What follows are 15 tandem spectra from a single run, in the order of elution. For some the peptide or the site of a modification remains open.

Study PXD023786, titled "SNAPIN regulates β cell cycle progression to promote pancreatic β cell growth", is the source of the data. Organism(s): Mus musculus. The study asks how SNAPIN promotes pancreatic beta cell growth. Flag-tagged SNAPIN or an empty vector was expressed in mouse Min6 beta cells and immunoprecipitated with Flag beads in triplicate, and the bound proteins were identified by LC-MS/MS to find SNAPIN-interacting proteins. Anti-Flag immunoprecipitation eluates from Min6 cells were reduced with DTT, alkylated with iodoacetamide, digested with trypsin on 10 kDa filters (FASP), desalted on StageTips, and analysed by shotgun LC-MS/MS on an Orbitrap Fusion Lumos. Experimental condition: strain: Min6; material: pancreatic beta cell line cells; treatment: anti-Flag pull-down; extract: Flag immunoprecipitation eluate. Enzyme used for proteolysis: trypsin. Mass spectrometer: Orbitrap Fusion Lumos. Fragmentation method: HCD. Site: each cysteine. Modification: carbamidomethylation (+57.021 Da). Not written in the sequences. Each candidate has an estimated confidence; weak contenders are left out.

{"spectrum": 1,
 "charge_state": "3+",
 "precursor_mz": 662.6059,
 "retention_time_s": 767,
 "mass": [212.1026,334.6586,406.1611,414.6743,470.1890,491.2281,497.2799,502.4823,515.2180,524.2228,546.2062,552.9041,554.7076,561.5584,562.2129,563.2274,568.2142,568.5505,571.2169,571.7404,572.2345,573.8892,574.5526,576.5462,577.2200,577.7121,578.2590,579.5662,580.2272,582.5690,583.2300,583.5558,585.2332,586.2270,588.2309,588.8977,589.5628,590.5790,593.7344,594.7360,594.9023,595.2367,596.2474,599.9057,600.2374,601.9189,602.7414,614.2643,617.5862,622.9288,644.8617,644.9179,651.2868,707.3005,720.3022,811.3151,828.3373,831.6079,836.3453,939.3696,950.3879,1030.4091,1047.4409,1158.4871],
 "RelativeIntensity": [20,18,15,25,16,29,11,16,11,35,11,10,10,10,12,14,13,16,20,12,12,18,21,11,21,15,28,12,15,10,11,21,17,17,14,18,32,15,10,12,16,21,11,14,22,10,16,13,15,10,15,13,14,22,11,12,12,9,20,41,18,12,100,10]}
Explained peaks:
b7++ 406.1611
b8++ 470.1890
y4+ 491.2281
y9-H2O++ 515.2180
y9++ 524.2228
y5+ 578.2590
b6+ 651.2868
y6+ 707.3005
b7+ 811.3151
y7+ 836.3453
b8+ 939.3696
y8+ 950.3879
y9-NH3+ 1030.4091
y9+ 1047.4409
Peptide: VQHN(deam)GNCQPNEESPCSK (confidence 80%); else VQHNGN(deam)CQPNEESPCSK (confidence 15%)
The fragments leave the site open.
Protein's organism: Mus musculus

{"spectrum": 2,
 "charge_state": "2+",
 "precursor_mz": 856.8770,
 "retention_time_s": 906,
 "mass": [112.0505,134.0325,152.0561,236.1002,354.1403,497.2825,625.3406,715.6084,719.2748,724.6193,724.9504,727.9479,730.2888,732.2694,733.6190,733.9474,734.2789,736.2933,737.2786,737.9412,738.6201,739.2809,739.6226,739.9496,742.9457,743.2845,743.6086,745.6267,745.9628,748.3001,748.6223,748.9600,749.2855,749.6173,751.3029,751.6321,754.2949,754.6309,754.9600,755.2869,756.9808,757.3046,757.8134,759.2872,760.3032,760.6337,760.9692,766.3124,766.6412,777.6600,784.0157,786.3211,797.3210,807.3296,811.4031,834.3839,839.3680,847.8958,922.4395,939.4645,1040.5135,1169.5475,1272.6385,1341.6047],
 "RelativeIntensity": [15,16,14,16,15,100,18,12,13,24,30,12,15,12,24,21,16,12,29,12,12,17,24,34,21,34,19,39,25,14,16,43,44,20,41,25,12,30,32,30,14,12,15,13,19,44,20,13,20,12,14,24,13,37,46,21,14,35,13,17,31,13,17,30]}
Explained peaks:
b3-H2O+ 354.1403
y4+ 497.2825
y5+ 625.3406
y7+ 811.4031
y8-NH3+ 922.4395
y8+ 939.4645
y9+ 1040.5135
y10+ 1169.5475
y12+ 1341.6047
Peptide: ENQGDETQGQ(deam)QPPQR (confidence 95%)
Mods: deamidation on Q10; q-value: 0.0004; Protein's organism: Mus musculus; Stretches of unproven order: E1-Q3, G4-D5, G9-Q10, P12-R15

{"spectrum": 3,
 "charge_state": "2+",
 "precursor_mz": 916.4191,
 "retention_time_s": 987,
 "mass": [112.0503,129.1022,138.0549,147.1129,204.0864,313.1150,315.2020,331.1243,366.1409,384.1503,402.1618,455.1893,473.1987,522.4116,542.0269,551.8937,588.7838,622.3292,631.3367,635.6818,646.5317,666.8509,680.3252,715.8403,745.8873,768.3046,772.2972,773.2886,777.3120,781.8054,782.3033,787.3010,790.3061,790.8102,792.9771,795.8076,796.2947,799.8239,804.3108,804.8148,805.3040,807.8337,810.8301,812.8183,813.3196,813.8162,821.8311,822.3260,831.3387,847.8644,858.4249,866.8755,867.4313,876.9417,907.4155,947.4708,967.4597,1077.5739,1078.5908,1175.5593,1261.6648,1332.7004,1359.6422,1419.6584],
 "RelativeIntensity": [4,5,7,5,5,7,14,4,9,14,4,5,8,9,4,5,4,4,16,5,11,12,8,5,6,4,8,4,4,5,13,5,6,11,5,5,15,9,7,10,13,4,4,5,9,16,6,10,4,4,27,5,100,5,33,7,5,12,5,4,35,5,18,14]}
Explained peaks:
y1-H2O+ 129.1022
y1+ 147.1129
b3-H2O+ 313.1150
y3+ 315.2020
b3+ 331.1243
b4-H2O+ 384.1503
b4+ 402.1618
b5-H2O+ 455.1893
b5+ 473.1987
y13-H3PO4++ 631.3367
y14-H3PO4++ 666.8509
y13++ 680.3252
y14++ 715.8403
y16-H3PO4++ 745.8873
precursor-H3PO4++ 867.4313
precursor-H2O++ 907.4155
b10+ 967.4597
y11-H3PO4+ 1077.5739
y11+ 1175.5593
y13-H3PO4+ 1261.6648
y14-H3PO4+ 1332.7004
y13+ 1359.6422
b15-H3PO4+ 1419.6584
Peptide: ENSAAPSPGRPQSAS(ph)PAK (confidence 80%); else ENSAAPSPGRPQS(ph)ASPAK (confidence 15%)
The fragments leave the site open.
Protein's organism: Mus musculus

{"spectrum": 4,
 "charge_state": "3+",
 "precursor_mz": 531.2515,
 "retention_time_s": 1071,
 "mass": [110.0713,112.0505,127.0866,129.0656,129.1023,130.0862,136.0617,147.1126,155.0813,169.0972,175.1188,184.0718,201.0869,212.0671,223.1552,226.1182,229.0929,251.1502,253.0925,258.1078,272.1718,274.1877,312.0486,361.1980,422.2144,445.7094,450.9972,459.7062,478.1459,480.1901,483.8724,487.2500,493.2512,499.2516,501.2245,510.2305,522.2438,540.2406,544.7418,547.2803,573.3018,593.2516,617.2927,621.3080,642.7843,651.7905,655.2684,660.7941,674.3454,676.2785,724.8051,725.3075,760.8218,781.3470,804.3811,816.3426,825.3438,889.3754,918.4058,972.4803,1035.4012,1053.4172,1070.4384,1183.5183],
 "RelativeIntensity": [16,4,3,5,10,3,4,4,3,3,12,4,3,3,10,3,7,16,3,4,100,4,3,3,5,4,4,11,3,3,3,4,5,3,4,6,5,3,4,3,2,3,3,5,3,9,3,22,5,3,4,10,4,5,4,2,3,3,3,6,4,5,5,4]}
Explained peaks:
H immonium 110.0713
y1+ 175.1188
a2+ 223.1552
b2+ 251.1502
int(N(deam)H) 253.0925
y2+ 272.1718
b3-H2O+ 361.1980
b8++ 459.7062
b9-H2O++ 501.2245
b9++ 510.2305
b10-H2O++ 544.7418
y5+ 573.3018
b12-H2O++ 651.7905
b12++ 660.7941
y6+ 674.3454
b7+ 781.3470
b8+ 918.4058
Peptide: HLQTGEN(deam)HTSVDPR (confidence 65%)

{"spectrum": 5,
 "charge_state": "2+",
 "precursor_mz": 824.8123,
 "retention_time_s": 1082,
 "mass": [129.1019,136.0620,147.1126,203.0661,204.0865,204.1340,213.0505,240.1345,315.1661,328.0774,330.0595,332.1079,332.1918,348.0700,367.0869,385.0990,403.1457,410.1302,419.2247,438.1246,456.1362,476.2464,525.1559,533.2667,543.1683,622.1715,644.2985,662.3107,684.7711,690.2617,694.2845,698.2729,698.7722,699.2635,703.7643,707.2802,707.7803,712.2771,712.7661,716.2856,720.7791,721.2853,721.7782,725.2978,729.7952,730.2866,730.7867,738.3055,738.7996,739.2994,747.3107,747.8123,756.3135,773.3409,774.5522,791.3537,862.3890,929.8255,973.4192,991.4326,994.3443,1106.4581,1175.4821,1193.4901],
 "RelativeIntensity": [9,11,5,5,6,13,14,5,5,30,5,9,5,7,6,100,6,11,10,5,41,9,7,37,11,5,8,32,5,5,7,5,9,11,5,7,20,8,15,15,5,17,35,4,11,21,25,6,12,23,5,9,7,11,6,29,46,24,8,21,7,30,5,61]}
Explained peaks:
y1-H2O+ 129.1019
y1+ 147.1126
int(SD) 203.0661
y2+ 204.1340
b2+ 213.0505
y3-NH3+ 315.1661
b3+ 328.0774
int(SDE) 332.1079
y3+ 332.1918
b4-H2O+ 367.0869
b4+ 385.0990
int(ASDE) 403.1457
y4+ 419.2247
b5-H2O+ 438.1246
b5+ 456.1362
y5+ 476.2464
b6-H2O+ 525.1559
y6+ 533.2667
b6+ 543.1683
y7-H2O+ 644.2985
y7+ 662.3107
y8-H2O+ 773.3409
y8+ 791.3537
y9+ 862.3890
y10-H2O+ 973.4192
y10+ 991.4326
y11+ 1106.4581
y12-H2O+ 1175.4821
y12+ 1193.4901
Peptide: DN(-nh3)DGASDEAEEGGSQGK (confidence 75%)

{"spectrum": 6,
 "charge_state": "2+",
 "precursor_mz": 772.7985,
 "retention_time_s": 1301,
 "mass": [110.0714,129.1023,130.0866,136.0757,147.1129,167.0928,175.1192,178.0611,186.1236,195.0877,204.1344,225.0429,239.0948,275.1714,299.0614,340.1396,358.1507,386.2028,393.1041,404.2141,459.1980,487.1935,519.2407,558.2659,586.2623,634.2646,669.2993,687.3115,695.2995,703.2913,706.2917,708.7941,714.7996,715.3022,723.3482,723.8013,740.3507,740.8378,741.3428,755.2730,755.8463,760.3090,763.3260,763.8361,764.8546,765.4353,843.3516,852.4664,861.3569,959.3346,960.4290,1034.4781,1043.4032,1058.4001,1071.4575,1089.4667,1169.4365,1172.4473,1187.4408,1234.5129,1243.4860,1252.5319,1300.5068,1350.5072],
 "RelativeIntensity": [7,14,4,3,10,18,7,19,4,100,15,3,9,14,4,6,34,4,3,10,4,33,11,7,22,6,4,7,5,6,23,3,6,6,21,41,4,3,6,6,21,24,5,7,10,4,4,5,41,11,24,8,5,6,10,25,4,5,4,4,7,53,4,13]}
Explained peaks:
H immonium 110.0714
y1-H2O+ 129.1023
y1-NH3+ 130.0866
Y immonium 136.0757
y1+ 147.1129
a2+ 167.0928
y2-H2O+ 186.1236
b2+ 195.0877
y2+ 204.1344
y3+ 275.1714
b3-H2O+ 340.1396
b3+ 358.1507
y4-H2O+ 386.2028
y4+ 404.2141
a4+ 459.1980
b4+ 487.1935
y5+ 519.2407
a5+ 558.2659
b5+ 586.2623
y6+ 634.2646
b6-H2O+ 669.2993
b6+ 687.3115
y13-H3PO4++ 695.2995
y7-H3PO4+ 703.2913
y8-H3PO4+ 760.3090
y9-H3PO4+ 861.3569
y9+ 959.3346
y10-H3PO4+ 960.4290
b10-H3PO4+ 1043.4032
y10+ 1058.4001
y11-H3PO4+ 1089.4667
y11-H2O+ 1169.4365
b11-H3PO4+ 1172.4473
y11+ 1187.4408
b12-H3PO4+ 1243.4860
y12-H3PO4+ 1252.5319
b13-H3PO4+ 1300.5068
y12+ 1350.5072
Peptide: GHYEVTGS(ph)DDEAGK (confidence 98%)
Mods: phosphorylation on S8; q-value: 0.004; Protein's organism: Mus musculus; Stretches of unproven order: G1-H2, G7-S8

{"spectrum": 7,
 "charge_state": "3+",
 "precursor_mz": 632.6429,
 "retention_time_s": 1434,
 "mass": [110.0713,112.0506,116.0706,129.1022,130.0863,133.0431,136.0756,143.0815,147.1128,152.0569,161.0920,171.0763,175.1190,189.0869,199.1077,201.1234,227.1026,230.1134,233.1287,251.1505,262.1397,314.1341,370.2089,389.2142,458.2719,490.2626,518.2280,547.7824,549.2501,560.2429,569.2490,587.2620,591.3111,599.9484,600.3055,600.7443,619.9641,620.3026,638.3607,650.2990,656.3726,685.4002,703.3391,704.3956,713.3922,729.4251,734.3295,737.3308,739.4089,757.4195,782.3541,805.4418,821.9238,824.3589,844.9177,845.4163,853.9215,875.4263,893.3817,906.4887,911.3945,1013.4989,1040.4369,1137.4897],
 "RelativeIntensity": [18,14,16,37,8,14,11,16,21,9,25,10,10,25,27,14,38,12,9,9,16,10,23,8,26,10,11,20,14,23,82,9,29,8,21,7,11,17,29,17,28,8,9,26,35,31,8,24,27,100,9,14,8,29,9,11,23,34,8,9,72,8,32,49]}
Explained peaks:
y1-H2O+ 129.1022
y1-NH3+ 130.0863
y1+ 147.1128
int(ST-CO) 161.0920
int(ST-H2O) 171.0763
int(ST) 189.0869
int(TP) 199.1077
int(PE) 227.1026
y2+ 262.1397
int(PES) 314.1341
b7-H2O++ 370.2089
b4+ 458.2719
y5+ 549.2501
y11-H2O++ 560.2429
y11++ 569.2490
b6-H2O+ 638.3607
y6+ 650.2990
b6+ 656.3726
a7+ 729.4251
y7+ 737.3308
b7-H2O+ 739.4089
b7+ 757.4195
y8+ 824.3589
y9-H2O+ 893.3817
y9+ 911.3945
y10+ 1040.4369
y11+ 1137.4897
Peptide: SRLTPTTPESSSTGTEDK at M+2 (confidence 99%)
Mods: none; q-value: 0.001; Protein's organism: Mus musculus; Stretches of unproven order: S1-T4, P5-T6, G14-E16

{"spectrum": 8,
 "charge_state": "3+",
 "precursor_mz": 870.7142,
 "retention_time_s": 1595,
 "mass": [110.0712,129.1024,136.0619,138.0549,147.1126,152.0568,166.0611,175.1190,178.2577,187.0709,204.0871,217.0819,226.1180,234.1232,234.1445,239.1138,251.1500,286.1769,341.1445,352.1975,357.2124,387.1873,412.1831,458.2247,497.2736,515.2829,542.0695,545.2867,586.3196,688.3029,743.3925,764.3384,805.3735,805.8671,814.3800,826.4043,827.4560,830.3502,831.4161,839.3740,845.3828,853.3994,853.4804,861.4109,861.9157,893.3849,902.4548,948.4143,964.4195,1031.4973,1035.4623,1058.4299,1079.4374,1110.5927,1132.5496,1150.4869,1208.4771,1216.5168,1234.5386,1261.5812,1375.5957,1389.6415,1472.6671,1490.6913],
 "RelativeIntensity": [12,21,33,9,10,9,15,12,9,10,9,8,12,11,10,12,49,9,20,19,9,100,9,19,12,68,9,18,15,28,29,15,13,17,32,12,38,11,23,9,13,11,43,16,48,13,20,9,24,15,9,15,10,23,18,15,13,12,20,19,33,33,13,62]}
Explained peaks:
H immonium 110.0712
y1-H2O+ 129.1024
y1+ 147.1126
a2+ 239.1138
int(PQD) 341.1445
y3-H2O+ 387.1873
int(PQDA) 412.1831
y14++ 688.3029
y8+ 764.3384
y9+ 893.3849
b9+ 948.4143
y10+ 964.4195
y11+ 1035.4623
y12+ 1150.4869
b12-H2O+ 1216.5168
b12+ 1234.5386
y14+ 1375.5957
Peptide: EHPAPEASEASQPQDAAEGSSAGEEK at M+1 (confidence 90%)
Mods: none; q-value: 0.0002; Protein's organism: Mus musculus; Stretches of unproven order: E1-E9, A10-Q12, P13-Q14, G19-E25

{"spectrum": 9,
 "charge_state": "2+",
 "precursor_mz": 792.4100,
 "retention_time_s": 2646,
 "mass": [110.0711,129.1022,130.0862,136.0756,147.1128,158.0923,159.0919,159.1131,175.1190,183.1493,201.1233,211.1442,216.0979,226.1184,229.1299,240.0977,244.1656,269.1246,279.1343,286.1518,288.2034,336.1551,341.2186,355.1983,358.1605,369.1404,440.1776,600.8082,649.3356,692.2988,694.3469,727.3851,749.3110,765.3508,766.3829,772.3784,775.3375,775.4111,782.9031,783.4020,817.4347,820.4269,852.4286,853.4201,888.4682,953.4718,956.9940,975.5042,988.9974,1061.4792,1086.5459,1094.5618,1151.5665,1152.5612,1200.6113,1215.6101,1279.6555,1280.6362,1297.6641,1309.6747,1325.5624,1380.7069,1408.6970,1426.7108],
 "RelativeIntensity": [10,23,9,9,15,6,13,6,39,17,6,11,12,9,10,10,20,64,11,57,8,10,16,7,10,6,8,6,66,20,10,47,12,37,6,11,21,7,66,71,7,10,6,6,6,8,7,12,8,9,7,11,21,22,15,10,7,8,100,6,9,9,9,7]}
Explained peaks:
y1-NH3+ 158.0923
W immonium 159.0919
y1+ 175.1190
int(SL) 201.1233
int(QS) 216.0979
int(PQ) 226.1184
y2-NH3+ 229.1299
b2-NH3+ 269.1246
b2+ 286.1518
y11++ 600.8082
y12++ 649.3356
y13++ 727.3851
b7+ 766.3829
precursor-H2O++ 782.9031
precursor-NH3++ 783.4020
y7+ 817.4347
b8+ 853.4201
y8+ 888.4682
y9+ 975.5042
b10+ 1094.5618
y11+ 1200.6113
y12-H2O+ 1279.6555
y12-NH3+ 1280.6362
y12+ 1297.6641
a13+ 1380.7069
b13+ 1408.6970
Peptide: ERPPQSASLQGWAR at M+1 (confidence 99%)
Mods: none; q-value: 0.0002; Protein's organism: Mus musculus; Stretches of unproven order: P4-Q5, L9-Q10, G11-A13

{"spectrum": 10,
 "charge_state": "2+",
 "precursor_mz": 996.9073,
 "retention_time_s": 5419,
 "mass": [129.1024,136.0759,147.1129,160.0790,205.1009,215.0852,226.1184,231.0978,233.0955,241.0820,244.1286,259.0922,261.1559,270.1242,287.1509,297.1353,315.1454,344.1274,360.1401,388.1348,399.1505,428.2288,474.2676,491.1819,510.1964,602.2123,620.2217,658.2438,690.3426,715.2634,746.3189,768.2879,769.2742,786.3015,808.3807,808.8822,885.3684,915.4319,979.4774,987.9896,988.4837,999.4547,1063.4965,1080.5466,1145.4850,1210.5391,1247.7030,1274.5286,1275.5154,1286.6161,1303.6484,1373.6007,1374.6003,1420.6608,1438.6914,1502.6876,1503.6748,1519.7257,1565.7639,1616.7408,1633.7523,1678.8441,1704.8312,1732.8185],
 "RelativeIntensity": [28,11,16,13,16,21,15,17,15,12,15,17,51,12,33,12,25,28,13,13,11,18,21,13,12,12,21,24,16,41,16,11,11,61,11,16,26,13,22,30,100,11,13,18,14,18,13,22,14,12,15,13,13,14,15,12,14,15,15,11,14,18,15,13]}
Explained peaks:
a2+ 205.1009
b2-H2O+ 215.0852
b2+ 233.0955
b3-H2O+ 344.1274
int(TEE) 360.1401
int(EEE) 388.1348
b4+ 491.1819
b5-H2O+ 602.2123
b5+ 620.2217
y6+ 658.2438
y7+ 715.2634
y8-H2O+ 768.2879
y8-NH3+ 769.2742
y8+ 786.3015
y9+ 885.3684
y11+ 1145.4850
y12-CH4SO+ 1210.5391
y12+ 1274.5286
y13+ 1373.6007
y13+ M+1 1374.6003
Peptide: MTEEEVEM(ox)LVAGHEDSNG (confidence 99%)
Mods: oxidation on M8; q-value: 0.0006; Protein's organism: Mus musculus; Stretches of unproven order: M1-T2, M8-L9, H13-G18

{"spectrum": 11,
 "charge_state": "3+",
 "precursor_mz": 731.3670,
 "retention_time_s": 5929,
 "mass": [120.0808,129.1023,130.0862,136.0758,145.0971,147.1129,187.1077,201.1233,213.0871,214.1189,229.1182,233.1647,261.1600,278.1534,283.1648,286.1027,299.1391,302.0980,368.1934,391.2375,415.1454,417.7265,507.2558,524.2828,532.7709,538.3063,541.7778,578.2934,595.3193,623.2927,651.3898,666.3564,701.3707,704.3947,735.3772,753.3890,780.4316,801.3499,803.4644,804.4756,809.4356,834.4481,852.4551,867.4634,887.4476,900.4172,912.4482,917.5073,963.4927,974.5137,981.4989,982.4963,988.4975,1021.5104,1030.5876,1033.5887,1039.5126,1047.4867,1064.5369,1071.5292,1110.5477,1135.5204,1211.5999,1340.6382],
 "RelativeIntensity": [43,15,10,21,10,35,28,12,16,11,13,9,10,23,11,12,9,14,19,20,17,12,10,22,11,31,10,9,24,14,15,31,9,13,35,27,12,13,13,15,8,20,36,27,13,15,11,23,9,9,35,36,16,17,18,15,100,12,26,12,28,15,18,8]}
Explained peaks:
F immonium 120.0808
y1-H2O+ 129.1023
y1-NH3+ 130.0862
y1+ 147.1129
int(SV) 187.1077
int(VE-CO) 201.1233
int(VE) 229.1182
int(LF-CO) 233.1647
int(LF) 261.1600
y2+ 278.1534
b8-H2O++ 368.1934
y3+ 391.2375
b9-H2O++ 417.7265
b5-NH3+ 507.2558
b5+ 524.2828
b11-H2O++ 532.7709
y4+ 538.3063
b11++ 541.7778
b6-NH3+ 578.2934
b6+ 595.3193
y5+ 651.3898
b7+ 666.3564
b8-H2O+ 735.3772
b8+ 753.3890
y6+ 780.4316
b9-H2O+ 834.4481
b9+ 852.4551
y7+ 867.4634
b10-H2O+ 963.4927
b10+ 981.4989
y8+ 982.4963
y9-H2O+ 1021.5104
y9+ 1039.5126
b11-H2O+ 1064.5369
y10+ 1110.5477
y11+ 1211.5999
y12+ 1340.6382
Peptide: KN(-nh3)GQLAASVETAGDSELFLMK (confidence 55%); else KNGQ(-nh3)LAASVETAGDSELFLMK (confidence 15%)
The fragments leave the site open.

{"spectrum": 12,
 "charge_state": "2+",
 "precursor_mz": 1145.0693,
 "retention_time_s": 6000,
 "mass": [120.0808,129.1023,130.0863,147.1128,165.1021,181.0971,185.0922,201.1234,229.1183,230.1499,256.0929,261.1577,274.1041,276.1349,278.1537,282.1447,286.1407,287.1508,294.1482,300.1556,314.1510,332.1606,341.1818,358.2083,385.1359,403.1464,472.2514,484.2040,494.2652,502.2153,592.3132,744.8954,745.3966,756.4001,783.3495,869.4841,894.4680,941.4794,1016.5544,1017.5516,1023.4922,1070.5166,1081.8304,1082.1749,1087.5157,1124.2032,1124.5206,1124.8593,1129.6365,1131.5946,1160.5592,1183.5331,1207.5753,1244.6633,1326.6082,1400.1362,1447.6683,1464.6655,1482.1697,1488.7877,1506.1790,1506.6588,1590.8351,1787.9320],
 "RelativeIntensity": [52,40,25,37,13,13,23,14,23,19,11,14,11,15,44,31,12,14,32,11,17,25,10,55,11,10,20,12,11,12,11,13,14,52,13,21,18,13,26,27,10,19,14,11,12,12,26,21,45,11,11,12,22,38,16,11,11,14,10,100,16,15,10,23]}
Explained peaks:
F immonium 120.0808
y1-H2O+ 129.1023
y1-NH3+ 130.0863
y1+ 147.1128
a2+ 201.1234
b2+ 229.1183
int(EGS-H2O) 256.0929
y2+ 261.1577
int(EGS) 274.1041
int(PTT-H2O) 282.1447
b3+ 286.1407
int(PTT) 300.1556
y3-NH3+ 341.1818
y3+ 358.2083
int(EGSE) 403.1464
y4+ 472.2514
b5-H2O+ 484.2040
b5+ 502.2153
y13++ 744.8954
y13++ M+1 745.3966
y7+ 756.4001
b8-H2O+ 783.3495
y8+ 869.4841
y16++ 894.4680
y9+ 1016.5544
y9+ M+1 1017.5516
y10+ 1129.6365
y11+ 1244.6633
y13+ 1488.7877
y16+ 1787.9320
Peptide: VEGSEPTTPFN(deam)LFIGNLNPNK (confidence 99%)
Mods: deamidation on N11; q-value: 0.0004; Protein's organism: Mus musculus; Stretches of unproven order: V1-E2, S4-E5, P6-T8, P9-F10, G15-L17

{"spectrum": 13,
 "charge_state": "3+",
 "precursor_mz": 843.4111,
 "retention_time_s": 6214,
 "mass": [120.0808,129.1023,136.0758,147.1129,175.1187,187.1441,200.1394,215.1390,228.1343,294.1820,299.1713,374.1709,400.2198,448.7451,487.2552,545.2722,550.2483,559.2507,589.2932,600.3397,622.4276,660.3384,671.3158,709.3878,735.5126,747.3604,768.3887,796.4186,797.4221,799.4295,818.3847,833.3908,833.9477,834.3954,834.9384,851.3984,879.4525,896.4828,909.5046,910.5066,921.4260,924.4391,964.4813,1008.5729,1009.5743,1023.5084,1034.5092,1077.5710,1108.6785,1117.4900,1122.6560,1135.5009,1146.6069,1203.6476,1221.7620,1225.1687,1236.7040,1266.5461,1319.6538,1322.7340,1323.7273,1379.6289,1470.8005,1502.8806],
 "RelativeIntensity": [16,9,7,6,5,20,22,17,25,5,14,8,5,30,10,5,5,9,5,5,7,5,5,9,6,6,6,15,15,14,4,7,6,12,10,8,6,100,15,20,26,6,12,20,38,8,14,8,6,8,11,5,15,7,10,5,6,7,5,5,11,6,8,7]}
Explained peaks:
F immonium 120.0808
Y immonium 136.0758
y1+ 175.1187
y4-NH3+ 487.2552
b10-H2O++ 559.2507
b6+ 671.3158
y6+ 747.3604
b7+ 818.3847
y7+ 834.3954
y8+ 921.4260
y9+ 1034.5092
b10-H2O+ 1117.4900
b10+ 1135.5009
b11+ 1266.5461
b12+ 1379.6289
Peptide: HYGAEIFETSMLLISSENELSR at M+2 (confidence 90%)
Mods: none; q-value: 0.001; Protein's organism: Mus musculus; Stretches of unproven order: H1-I6, E8-S10, E17-S21

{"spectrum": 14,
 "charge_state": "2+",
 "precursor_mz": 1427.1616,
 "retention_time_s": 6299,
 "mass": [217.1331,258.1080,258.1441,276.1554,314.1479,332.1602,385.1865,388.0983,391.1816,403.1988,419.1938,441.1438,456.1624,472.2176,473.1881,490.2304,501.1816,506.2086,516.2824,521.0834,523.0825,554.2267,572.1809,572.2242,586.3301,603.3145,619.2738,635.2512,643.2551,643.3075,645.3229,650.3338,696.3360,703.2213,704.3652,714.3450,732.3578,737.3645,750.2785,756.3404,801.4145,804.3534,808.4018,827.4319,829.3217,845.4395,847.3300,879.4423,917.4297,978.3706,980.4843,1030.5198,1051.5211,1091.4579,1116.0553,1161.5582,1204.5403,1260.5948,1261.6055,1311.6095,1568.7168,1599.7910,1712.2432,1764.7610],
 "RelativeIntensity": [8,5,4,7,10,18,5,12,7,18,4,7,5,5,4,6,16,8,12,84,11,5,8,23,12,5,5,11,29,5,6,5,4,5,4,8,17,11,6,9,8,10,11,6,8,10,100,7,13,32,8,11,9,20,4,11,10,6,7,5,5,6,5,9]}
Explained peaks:
y2-H2O+ 258.1441
y2+ 276.1554
int(SPF-H2O) 314.1479
int(SPF) 332.1602
y3+ 391.1816
int(PFSA) 403.1988
int(SPFS) 419.1938
y4+ 506.2086
int(PFSAL) 516.2824
int(PDEDD) 572.1809
y5+ 635.2512
b6-H2O+ 643.3075
a7+ 704.3652
b7-H2O+ 714.3450
b7+ 732.3578
y6+ 750.2785
b8-H2O+ 827.4319
y7-H2O+ 829.3217
b8+ 845.4395
y7+ 847.3300
y8+ 978.3706
y9+ 1091.4579
y10+ 1204.5403
Peptide: EISPFSALPDSTFQQILMPDEDDEK at M+1 (confidence 95%)
Mods: none; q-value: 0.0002; Protein's organism: Mus musculus; Stretches of unproven order: E1-A7, P9-Q15, E24-K25

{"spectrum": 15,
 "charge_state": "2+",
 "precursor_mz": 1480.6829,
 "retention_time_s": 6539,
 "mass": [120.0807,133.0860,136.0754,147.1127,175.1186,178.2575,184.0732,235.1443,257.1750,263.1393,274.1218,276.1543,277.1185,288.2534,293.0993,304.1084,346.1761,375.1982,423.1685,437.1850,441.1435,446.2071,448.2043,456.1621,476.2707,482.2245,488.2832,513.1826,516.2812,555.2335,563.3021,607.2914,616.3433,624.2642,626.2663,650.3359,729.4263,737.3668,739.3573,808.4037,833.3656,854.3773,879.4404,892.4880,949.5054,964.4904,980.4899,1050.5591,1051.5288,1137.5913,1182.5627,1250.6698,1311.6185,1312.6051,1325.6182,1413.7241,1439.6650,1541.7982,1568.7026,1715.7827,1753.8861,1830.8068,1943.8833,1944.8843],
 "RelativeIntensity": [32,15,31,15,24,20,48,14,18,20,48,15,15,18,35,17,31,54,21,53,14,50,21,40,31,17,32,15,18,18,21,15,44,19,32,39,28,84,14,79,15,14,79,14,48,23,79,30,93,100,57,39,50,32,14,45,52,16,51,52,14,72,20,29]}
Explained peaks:
F immonium 120.0807
Y immonium 136.0754
y1+ 175.1186
y3+ 375.1982
y4+ 488.2832
y5+ 616.3433
b5+ 624.2642
y6+ 729.4263
y7+ 892.4880
y8+ 949.5054
y9+ 1050.5591
y10+ 1137.5913
y11+ 1250.6698
y12+ 1413.7241
y13+ 1541.7982
Peptide: FFEEAFQQDM(ox)EQYLSTGYLQIAER at M+1 (confidence 98%)
Mods: oxidation on M10; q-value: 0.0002; Protein's organism: Mus musculus; Stretches of unproven order: F1-A5, F6-E11, A22-E23